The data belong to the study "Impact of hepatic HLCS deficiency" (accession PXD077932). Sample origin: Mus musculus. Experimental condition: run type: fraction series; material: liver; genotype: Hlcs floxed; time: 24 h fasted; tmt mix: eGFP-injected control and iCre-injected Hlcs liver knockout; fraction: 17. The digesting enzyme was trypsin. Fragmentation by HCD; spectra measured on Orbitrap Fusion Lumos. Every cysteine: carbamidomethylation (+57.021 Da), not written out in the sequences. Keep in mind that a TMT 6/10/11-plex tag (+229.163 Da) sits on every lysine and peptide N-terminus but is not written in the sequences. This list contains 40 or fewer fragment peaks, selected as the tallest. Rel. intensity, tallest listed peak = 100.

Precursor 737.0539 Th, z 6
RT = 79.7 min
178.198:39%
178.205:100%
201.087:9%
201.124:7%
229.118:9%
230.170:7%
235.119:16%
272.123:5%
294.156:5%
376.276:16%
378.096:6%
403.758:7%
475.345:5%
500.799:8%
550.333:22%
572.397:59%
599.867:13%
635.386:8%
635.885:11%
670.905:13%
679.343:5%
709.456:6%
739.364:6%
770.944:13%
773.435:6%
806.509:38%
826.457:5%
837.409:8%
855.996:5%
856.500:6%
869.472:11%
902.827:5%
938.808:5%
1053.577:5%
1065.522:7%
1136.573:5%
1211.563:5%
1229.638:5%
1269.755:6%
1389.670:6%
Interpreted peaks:
mz,ion
376.276,y1
475.345,y2
572.397,y3
709.456,y4
806.509,y5
403.758,y5^2
500.799,y7^2
550.333,y8^2
599.867,y9^2
1269.755,y10
635.386,y10^2
670.905,y11^2
770.944,y13^2
855.996,y15^2
1053.577,y18^2
773.435,y20^3
201.087,int AE
201.124,int LS
229.118,int EV
235.119,int HP
272.123,int AEA
294.156,int VGH
230.170,cleaved tag
635.885,y10^2+i
856.500,y15^2+i
Peptide: DM[+15.9949]LNVSGHLLSTAEVESALVEHEAVAEAAVVGHPHPVK
Assignment confidence: 0.85
Alternatives: anything else, 0.15
Formula: C188[13C]8H316N50[15N]2O61S
Theoretical neutral mass: 4416.3153 Da
Precursor mass error: -8.0 ppm
Explained intensity: 58%
Neutral mass: 4416.280 Da